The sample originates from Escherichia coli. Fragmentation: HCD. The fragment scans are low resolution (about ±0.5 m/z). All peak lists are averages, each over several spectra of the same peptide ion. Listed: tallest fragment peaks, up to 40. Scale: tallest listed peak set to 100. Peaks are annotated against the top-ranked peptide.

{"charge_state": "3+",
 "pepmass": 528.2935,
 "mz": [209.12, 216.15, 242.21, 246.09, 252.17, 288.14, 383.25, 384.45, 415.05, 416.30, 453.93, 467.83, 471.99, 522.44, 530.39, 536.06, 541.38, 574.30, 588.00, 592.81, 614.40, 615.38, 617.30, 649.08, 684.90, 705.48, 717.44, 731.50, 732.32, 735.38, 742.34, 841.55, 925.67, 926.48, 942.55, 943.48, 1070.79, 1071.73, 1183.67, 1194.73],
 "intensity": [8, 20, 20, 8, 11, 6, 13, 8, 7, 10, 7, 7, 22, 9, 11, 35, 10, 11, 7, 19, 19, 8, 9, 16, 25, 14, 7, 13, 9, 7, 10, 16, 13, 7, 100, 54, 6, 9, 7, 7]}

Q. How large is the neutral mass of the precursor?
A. Neutral mass: 1581.859 Da; formula: (m/z − 1.00728) × 3.

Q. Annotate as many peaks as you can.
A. 288.14 (y2 +LR); 416.30 (y3 +Q); 530.39 (y4 +N); 617.30 (y5 +S); 731.50 (y6 +N); 942.55 (y8 +PN); 471.99 (y8++); 1070.79 (y9 +K); 536.06 (y9++); 1183.67 (y10 +L); 592.81 (y10++); 649.08 (y11++ +L); 735.38 (y13++ +TA); 216.15 (b2 +NT); 383.25 (b4-NH3); 522.44 (p-H2O+++); 943.48 (y8 13C)

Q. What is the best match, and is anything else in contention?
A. NTALLKPNNSNQLR (confidence 99%)

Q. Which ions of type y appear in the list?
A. y2, y3, y4, y5, y6, y8, y9, y10, y11 and y13.

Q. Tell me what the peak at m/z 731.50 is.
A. Peak at m/z 731.50, assigned y6: the last 6 residues (NSNQLR), charge 1+.